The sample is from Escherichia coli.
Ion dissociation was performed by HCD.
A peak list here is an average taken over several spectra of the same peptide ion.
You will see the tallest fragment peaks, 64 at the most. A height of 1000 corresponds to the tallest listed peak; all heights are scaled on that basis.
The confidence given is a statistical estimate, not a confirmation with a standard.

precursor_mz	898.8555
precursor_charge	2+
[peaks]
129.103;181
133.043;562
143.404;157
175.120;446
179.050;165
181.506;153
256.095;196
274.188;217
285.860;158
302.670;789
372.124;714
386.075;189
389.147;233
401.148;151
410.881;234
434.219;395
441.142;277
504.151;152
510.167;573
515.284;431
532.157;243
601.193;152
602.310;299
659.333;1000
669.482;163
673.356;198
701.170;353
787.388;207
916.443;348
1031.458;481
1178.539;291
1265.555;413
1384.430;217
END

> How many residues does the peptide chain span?
Peptide length = 15 residues.

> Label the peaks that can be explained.
- y6, 659.333
- b3, 372.124
- C[Carbamidomethyl]SFD internal, 510.167
- immonium C(cam), 133.043
- y9, 1031.458
- y1, 175.120
- y11, 1265.555
- y3, 434.219
- y8, 916.443
- y5, 602.310
- y10, 1178.539
- b4, 532.157
- DLC[Carbamidomethyl] internal, 389.147
- y2, 274.188
- y7, 787.388

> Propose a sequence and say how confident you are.
- C[Pyro-carbamidomethyl]DLC[Carbamidomethyl]SFDEQGPAC[Carbamidomethyl]VR [very strong]